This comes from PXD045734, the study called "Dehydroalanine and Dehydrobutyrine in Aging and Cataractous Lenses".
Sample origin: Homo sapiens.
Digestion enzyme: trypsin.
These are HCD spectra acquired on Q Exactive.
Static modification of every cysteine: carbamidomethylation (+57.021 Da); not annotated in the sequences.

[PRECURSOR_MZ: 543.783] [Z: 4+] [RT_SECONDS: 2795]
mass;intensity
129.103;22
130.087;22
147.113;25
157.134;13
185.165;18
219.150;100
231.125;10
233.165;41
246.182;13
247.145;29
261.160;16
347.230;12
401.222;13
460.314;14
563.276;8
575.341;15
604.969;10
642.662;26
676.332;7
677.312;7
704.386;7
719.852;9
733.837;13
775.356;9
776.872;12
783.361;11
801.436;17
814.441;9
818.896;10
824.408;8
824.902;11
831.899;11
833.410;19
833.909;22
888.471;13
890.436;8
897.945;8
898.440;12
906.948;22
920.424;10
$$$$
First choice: FVIFLDVKHFSPEDLTVK with a calcium ion in place of two protons (+37.947 Da) (unlocalised)
Chance of being right: 90%
Source protein: Alpha-crystallin A chain (CRYAA, P02489)
Species: Homo sapiens
Precursor neutral mass: 2171.103 Da
Fragment annotation: 219.150 -> a2, 233.165 -> int. IF-CO, 247.145 -> b2, 642.662 -> y16(3+), 147.113 -> y1, 833.909 -> y14(2+) isotope, 130.087 -> y1-NH3, 906.948 -> y15(2+), 129.103 -> y1-H2O, 833.410 -> y14(2+), 801.436 -> y7, 261.160 -> int. IF, 575.341 -> y5, 460.314 -> y4, 401.222 -> y7(2+), 888.471 -> y8, 246.182 -> y2, 347.230 -> y3, 776.872 -> y13(2+), 898.440 -> y15-NH3(2+), 824.902 -> y14-NH3(2+), 604.969 -> y15(3+), 824.408 -> y14-H2O(2+), 897.945 -> y15-H2O(2+), 704.386 -> y6